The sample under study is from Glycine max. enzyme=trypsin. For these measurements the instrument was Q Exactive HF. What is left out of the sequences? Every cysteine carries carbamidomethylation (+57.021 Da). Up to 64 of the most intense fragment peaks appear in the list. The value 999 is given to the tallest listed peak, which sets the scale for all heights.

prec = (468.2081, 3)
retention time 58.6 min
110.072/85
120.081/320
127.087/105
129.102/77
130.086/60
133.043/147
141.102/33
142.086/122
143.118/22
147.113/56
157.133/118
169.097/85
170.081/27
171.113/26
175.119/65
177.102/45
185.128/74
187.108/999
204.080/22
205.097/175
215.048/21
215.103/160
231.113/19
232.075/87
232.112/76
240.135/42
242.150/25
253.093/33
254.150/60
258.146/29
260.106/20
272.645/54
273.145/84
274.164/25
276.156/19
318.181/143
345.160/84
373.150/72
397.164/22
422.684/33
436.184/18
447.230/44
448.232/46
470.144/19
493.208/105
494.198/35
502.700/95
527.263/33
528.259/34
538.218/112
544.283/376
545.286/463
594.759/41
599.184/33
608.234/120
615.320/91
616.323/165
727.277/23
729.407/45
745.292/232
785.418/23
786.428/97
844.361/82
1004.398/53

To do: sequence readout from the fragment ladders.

The precursor's neutral mass is 1401.602 Da, given m/z 468.2081 and charge 3+.

Reading the y ions from the C-terminus, with water plus a proton (19.018) as the start:
y1 147.113: +128.095 = K
y2 276.156: +129.043 = E
y3 436.184: +160.028 = C(+57.02)
y4 493.208: +57.024 = G
y5 608.234: +115.026 = D
y6 745.292: +137.058 = H
y7 844.361: +99.069 = V
y8 1004.398: +160.037 = C(+57.02)
Difference between MH+ and the last y ion: 398.21 = an open gap

These steps get as far as {398.21}CVHDGCEK, leaving the gaps open.

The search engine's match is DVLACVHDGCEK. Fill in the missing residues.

DVLA weighs 398.217, for the gap of 398.21.
Total: 1401.602 Da calculated, 1401.602 Da from the precursor.

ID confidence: very strong
Fragment ions:
147.113 → y1
276.156 → y2
436.184 → y3
493.208 → y4
608.234 → y5
745.292 → y6
373.150 → y6++
844.361 → y7
422.684 → y7++
1004.398 → y8
502.700 → y8++
538.218 → y9++
594.759 → y10++
215.103 → b2
129.102 → y1-H2O
130.086 → y1-NH3
258.146 → y2-H2O
727.277 → y6-H2O
187.108 → a2
345.160 → int(LAC)
397.164 → int(CVH)
470.144 → int(HDGC)
110.072 → imm H
133.043 → imm C(cam)
Likely also present: FGLAPSANR, 2+, precursor 466.75. Ions: y1 175.119, b2 205.097, b3 318.181, y4 447.230, y5 544.283, y6 615.320